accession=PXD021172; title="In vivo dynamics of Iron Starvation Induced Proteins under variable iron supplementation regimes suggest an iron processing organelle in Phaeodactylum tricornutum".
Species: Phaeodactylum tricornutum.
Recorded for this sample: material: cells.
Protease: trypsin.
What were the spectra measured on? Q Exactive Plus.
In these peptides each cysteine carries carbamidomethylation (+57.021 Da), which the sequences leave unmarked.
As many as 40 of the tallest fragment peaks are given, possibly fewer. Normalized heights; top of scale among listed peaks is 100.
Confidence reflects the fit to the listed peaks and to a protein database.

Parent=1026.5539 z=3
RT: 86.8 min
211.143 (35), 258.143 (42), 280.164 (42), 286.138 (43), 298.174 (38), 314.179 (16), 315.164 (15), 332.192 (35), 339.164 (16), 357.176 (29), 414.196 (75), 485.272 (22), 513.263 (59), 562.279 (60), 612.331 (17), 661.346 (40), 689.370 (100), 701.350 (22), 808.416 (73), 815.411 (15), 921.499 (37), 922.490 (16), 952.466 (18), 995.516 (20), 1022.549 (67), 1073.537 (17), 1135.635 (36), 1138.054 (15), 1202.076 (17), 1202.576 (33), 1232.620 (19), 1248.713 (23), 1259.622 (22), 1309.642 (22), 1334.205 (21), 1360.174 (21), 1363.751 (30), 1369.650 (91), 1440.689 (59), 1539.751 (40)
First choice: LSPISLNQNIDYKDIDLLTLFVTEQGK (probable)
Modified residues: none
Molecular formula: C139H225N33O45
Mass error: +2.2 ppm
Explained intensity: 37%
Bonds covered: 11 of 26
Order not shown by the fragments: L1-P3, S5-I15, T23-E24, Q25-K27
Peak identities:
211.143 (35) ?, 258.143 (42) ?, 280.164 (42) b3-H2O, 286.138 (43) ?, 298.174 (38) b3, 314.179 (16) y3-H2O, 315.164 (15) y3-NH3, 332.192 (35) y3, 339.164 (16) ?, 357.176 (29) ?, 414.196 (75) ?, 485.272 (22) ?, 513.263 (59) ?, 562.279 (60) y5, 612.331 (17) ?, 661.346 (40) y6, 689.370 (100) ?, 701.350 (22) ?, 808.416 (73) y7, 815.411 (15) ?, 921.499 (37) y8, 922.490 (16) ?, 952.466 (18) ?, 995.516 (20) ?, 1022.549 (67) y9, 1073.537 (17) ?, 1135.635 (36) y10, 1138.054 (15) ?, 1202.076 (17) ?, 1202.576 (33) ?, 1232.620 (19) ?, 1248.713 (23) y11, 1259.622 (22) ?, 1309.642 (22) ?, 1334.205 (21) y23^2+, 1360.174 (21) ?, 1363.751 (30) y12, 1369.650 (91) ?, 1440.689 (59) ?, 1539.751 (40) ?